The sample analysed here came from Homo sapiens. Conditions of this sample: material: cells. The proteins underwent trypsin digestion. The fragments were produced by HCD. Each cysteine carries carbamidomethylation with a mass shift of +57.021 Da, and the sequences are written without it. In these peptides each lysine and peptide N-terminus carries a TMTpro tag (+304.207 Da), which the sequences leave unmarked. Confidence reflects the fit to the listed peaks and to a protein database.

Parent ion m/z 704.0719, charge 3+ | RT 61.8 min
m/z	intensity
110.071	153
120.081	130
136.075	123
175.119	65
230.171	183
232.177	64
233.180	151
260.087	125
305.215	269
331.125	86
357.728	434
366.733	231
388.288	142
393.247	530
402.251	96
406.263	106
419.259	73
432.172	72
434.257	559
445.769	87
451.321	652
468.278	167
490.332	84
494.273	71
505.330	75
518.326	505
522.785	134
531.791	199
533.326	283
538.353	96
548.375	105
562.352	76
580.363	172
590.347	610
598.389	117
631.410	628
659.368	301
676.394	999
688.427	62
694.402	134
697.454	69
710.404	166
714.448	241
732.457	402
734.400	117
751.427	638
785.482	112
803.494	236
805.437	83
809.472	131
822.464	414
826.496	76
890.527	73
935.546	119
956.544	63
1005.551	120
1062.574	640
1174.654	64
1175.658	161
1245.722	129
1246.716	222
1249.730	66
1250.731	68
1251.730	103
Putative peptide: GGVLTASDGLLAGNEK
Reliability: near certain
Could also be: none close
Modified residues: only the fixed ones
Chemical formula: C79[13C]14H158N20[15N]4O30
Mass error: +0.6 ppm
Intensity explained: 54%
Protein: Keratin, type I cytoskeletal 19 (KRT19, P08727)
Taxon: Homo sapiens
Observed mass: 2109.194 Da
Order not fixed by the main ion series: G1-G2
Marked peaks:
* 451.321 = y1
* 580.363 = y2
* 694.402 = y3
* 751.427 = y4
* 822.464 = y5
* 935.546 = y6
* 468.278 = y6++
* 419.259 = b2
* 518.326 = b3
* 631.410 = b4
* 732.457 = b5
* 803.494 = b6
* 890.527 = b7
* 1005.551 = b8
* 1062.574 = b9
* 1175.658 = b10
* 562.352 = y2-H2O
* 676.394 = y3-H2O
* 734.400 = y4-NH3
* 805.437 = y5-NH3
* 714.448 = b5-H2O
* 785.482 = b6-H2O
* 490.332 = a3
* 260.087 = int(SDG)
* 331.125 = int(ASDG)
* 305.215 = whole tag